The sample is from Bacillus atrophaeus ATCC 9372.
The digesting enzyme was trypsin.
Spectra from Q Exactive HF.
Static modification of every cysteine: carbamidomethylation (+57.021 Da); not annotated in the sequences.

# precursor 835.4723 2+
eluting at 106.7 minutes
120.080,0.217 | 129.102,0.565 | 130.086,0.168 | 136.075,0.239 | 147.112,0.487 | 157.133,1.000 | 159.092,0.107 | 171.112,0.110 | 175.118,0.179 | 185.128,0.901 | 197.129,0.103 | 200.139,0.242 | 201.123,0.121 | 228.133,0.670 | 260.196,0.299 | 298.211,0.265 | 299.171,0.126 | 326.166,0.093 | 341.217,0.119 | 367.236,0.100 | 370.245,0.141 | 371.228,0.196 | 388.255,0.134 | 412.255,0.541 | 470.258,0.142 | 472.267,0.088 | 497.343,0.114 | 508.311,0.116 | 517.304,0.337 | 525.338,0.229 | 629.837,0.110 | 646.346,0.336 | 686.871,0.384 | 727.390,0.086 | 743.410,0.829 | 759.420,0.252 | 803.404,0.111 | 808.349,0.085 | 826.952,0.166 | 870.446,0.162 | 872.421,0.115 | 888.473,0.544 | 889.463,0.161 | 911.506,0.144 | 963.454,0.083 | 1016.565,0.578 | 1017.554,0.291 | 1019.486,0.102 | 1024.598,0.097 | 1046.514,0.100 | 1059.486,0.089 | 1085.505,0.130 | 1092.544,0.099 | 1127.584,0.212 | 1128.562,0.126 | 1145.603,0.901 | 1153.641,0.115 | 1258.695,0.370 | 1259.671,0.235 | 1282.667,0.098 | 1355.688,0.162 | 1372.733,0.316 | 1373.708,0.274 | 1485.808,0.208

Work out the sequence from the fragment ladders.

Given a precursor m/z of 835.4723 and a charge of 2+, the neutral mass equals 1668.930 Da.

y fragments, read from the C-terminus, starting with one water and one proton (19.018):
y1 147.112: +128.094 = K
y2 260.196: +113.084 = L/I
y3 388.255: +128.059 = Q
y4 517.304: +129.049 = E
y5 646.346: +129.042 = E
y6 759.420: +113.074 = L/I
y7 888.473: +129.053 = E
y8 1016.565: +128.092 = K
y9 1145.603: +129.038 = E
y10 1258.695: +113.092 = L/I
y11 1372.733: +114.038 = N
y12 1485.808: +113.075 = L/I
Last y -> MH+ (whole peptide): 184.13 = perhaps A + L/I (order unknown)

b series, reading in from the N-terminus, initial value a proton (1.007):
b2 185.128: +184.121 = perhaps A + L/I (order unknown)
b3 298.211: +113.083 = L/I
b4 412.255: +114.044 = N
b5 525.338: +113.083 = L/I
b ion 911.506: +386.168 = an unassigned stretch
b ion 1024.598: +113.092 = L/I
b ion 1153.641: +129.043 = E
b ion 1282.667: +129.026 = E
Gap from the last b ion to MH+ - H2O: 369.26 = an unassigned stretch

That gives [184.121]LNLEKELEEQLK; these steps do not settle the rest. L = Leu or Ile.

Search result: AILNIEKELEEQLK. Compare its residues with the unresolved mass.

184.121 = AI (calculated 184.121)
The whole peptide comes to 1668.930 Da, against 1668.930 measured.

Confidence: secure, 99%
Marked peaks: y1-H2O = 129.102 | y1-NH3 = 130.086 | y1 = 147.112 | a2 = 157.133 | b2 = 185.128 | internal LN-CO = 200.139 | internal LN = 228.133 | y2 = 260.196 | b3 = 298.211 | internal ILN = 341.217 | y3-H2O = 370.245 | y3-NH3 = 371.228 | y3 = 388.255 | b4 = 412.255 | internal LNIE = 470.258 | a5 = 497.343 | b5-NH3 = 508.311 | y4 = 517.304 | b5 = 525.338 | y10 2+ = 629.837 | y5 = 646.346 | y11 2+ = 686.871 | y12 2+ = 743.410 | y6 = 759.420 | prec-NH3 2+ = 826.952 | y7-H2O = 870.446 | y7 = 888.473 | b8 = 911.506 | y8 = 1016.565 | b9 = 1024.598 | y9-H2O = 1127.584 | y9-NH3 = 1128.562 | y9 = 1145.603 | b10 = 1153.641 | y10 = 1258.695 | b11 = 1282.667 | y11-NH3 = 1355.688 | y11 = 1372.733 | y12 = 1485.808